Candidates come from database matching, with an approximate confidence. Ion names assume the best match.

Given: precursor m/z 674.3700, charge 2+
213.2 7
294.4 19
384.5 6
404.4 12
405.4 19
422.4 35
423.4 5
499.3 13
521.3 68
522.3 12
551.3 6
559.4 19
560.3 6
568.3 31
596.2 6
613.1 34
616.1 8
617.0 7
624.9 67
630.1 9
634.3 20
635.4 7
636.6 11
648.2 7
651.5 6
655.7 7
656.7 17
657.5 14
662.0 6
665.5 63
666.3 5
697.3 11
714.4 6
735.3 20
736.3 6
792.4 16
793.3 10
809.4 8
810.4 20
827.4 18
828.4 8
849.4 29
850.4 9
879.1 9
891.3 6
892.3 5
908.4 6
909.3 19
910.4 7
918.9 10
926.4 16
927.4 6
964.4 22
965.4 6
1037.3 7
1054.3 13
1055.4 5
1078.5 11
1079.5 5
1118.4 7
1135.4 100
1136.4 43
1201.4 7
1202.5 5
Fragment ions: y(4) (521.3) | y(5) +I (634.3) | y(6) +T (735.3) | y(7) +N (849.4) | y(8) +D (964.4) | y(9) +N (1078.5) | y(10) +G (1135.4) | y(10) 2+ (568.3) | y(11) 2+ +L (624.9) | b(2) +VL (213.2) | b(5) +GND (499.3) | b(6) +N (613.1) | b(7) +T (714.4) | b(8) +I (827.4) | b(9) +V (926.4) | b(11) +QF (1201.4) | y(10)-H2O 2+ (559.4) | b(6)-NH3 (596.2) | b(7)-NH3 (697.3) | b(8)-H2O (809.4) | b(8)-NH3 (810.4) | b(9)-H2O (908.4) | b(9)-NH3 (909.3) | p-H2O 2+ (665.5) | y(4) isotope (522.3) | y(5) isotope (635.4) | y(6) isotope (736.3) | b(8) isotope (828.4) | y(7) isotope (850.4) | b(9)-NH3 isotope (910.4) | b(9) isotope (927.4) | y(8) isotope (965.4) | y(9) isotope (1079.5) | y(10) isotope (1136.4) | b(11) isotope (1202.5)
Call: VLGNDNTIVQFK
Confidence: very high, 99%
Mods: none; Error: +4.5 ppm; Bonds covered: 10 of 11; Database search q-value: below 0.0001; Protein match: Small ubiquitin-related modifier (BEMITA_LOCUS4815, A0A9P0A710); Location: 18-29; Species: Bemisia tabaci; Order not shown by the fragments: Q10-F11

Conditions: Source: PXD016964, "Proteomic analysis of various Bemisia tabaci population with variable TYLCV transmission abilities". Species: Bemisia tabaci. Conditions of this sample: material: whole adult insects; medium: cotton seedlings. Proteolytic enzyme: trypsin. For these measurements the instrument was LTQ Orbitrap Velos. Expect fragment mass errors of up to 0.5 m/z.